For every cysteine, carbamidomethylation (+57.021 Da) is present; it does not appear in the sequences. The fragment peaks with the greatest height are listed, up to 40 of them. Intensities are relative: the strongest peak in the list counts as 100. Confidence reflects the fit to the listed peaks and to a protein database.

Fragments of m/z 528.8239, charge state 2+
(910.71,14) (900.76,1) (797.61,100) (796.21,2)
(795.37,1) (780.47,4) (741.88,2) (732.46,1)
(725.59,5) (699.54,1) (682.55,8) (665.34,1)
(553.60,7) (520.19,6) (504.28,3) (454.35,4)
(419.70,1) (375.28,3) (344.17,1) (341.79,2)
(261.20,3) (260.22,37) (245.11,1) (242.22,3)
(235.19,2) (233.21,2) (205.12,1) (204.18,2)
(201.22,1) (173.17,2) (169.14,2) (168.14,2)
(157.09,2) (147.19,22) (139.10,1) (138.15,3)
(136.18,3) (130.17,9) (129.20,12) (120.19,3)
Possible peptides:
1. RVVVVEDIK, very strong, 99%
Mods: none; Calculated mass: 1055.6339 Da; Precursor mass error: -0.6 ppm; Backbone bonds with an ion: 5 of 8; Observed mass: 1055.633 Da
Ions assigned:
ion	m/z
y1	147.19
y2	260.22
y3	375.28
y4	504.28
b4	454.35
b5	553.60
b6	682.55
b7	797.61
b8	910.71
y2-H2O	242.22
b7-NH3	780.47
a1 or y1-H2O	129.20

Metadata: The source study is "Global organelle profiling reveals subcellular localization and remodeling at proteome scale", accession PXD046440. The study's record names Homo sapiens and Human coronavirus OC43. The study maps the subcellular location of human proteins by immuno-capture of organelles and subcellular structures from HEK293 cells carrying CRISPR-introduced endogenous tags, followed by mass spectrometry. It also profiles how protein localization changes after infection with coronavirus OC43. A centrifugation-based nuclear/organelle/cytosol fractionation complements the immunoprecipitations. Conditions of this sample: strain: HEK293; material: cells. The sample was digested using trypsin. Fragmentation: HCD; instrument: Orbitrap Fusion Lumos. Expect fragment mass errors of up to 0.5 m/z.